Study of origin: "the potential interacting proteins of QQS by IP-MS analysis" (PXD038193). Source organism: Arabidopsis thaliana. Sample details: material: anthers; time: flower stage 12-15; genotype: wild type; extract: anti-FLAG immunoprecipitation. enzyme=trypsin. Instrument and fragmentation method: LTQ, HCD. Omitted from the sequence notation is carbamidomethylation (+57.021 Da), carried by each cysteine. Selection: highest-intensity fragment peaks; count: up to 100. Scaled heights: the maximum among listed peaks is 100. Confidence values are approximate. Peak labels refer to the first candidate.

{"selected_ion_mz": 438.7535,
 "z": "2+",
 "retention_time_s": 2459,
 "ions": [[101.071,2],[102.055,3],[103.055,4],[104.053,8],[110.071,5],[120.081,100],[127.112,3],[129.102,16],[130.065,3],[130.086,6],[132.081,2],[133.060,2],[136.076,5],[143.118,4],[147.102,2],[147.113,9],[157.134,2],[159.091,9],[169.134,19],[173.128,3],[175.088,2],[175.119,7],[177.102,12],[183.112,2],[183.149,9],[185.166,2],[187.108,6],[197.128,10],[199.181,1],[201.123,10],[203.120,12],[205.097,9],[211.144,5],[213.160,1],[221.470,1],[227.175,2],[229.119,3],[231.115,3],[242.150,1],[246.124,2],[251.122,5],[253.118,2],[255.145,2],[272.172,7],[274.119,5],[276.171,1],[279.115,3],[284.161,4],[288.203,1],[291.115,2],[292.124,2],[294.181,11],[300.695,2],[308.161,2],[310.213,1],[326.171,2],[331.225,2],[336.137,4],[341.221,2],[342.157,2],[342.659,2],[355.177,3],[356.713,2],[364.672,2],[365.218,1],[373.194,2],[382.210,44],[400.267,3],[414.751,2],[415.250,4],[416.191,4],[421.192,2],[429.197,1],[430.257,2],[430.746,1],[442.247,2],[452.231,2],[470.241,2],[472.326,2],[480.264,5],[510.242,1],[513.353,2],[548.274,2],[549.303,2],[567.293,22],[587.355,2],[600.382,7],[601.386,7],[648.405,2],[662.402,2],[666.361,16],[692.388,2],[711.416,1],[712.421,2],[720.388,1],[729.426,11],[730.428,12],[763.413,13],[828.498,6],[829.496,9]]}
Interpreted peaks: imm. F at 120.08; y1-H2O at 129.10; y1-NH3 at 130.09; y1 at 147.11; imm. W at 159.09; PV-CO internal at 169.13; a2 at 183.15; VS internal at 187.11; PV internal at 197.13; b2 at 211.14; SW-CO internal at 246.12; SW internal at 274.12; y2-H2O at 276.17; PVS internal at 284.16; y2 at 294.18; b3 at 310.21; y6++ at 382.21; PVSW internal at 470.24; y3 at 480.26; y4 at 567.29; y5 at 666.36; y6 at 763.41
Likeliest peptide: LPVSWFK [almost certain]
Mods: none | Elemental formula: C45H65N9O9 | Theoretical neutral mass: 875.4905 Da | Explained intensity: 55% | Bond coverage: 6 of 6 | Observed mass: 875.492 Da
Probable co-eluting peptide: FGFMVESLKPR (3+, m/z 437.57): y1 at 175.12; b2 at 205.10; y2 at 272.17; y3 at 400.27; y4 at 513.35; y5 at 600.38; y6 at 729.43; y7 at 828.50